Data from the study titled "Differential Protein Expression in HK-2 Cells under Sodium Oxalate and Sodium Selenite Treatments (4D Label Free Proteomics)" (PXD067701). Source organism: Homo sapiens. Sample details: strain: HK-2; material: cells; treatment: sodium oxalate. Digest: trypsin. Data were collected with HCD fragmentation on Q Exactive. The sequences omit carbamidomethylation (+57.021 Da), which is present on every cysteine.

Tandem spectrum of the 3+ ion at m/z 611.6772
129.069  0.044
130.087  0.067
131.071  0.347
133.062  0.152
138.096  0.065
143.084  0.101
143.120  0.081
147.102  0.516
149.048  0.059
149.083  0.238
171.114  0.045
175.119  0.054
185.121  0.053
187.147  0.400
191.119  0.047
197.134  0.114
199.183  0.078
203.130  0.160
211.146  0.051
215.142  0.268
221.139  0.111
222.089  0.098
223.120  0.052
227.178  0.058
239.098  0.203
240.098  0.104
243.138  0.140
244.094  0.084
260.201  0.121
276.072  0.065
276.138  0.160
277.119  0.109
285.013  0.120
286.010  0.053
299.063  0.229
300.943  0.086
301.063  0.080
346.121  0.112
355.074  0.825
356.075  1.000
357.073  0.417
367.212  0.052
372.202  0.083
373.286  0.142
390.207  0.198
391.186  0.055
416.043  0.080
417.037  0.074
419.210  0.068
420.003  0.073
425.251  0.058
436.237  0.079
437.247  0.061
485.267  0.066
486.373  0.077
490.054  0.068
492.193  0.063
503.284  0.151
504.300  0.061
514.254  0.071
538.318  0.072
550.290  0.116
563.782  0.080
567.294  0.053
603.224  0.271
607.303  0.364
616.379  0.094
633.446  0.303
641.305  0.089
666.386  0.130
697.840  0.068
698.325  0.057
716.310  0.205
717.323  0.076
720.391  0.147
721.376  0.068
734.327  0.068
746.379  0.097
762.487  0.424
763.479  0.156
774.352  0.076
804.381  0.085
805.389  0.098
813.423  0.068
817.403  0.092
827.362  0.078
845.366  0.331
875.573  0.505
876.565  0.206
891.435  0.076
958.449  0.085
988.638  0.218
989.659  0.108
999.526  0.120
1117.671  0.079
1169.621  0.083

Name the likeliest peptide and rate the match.
AADCGQLEILEFLLLK (confident, 99%)

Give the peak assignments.
260.20 = y2, 373.29 = y3, 187.15 = y3²⁺, 486.37 = y4, 633.45 = y5, 762.49 = y6, 875.57 = y7, 143.08 = b2, 603.22 = b6, 716.31 = b7, 958.45 = b9, 130.09 = y1-NH3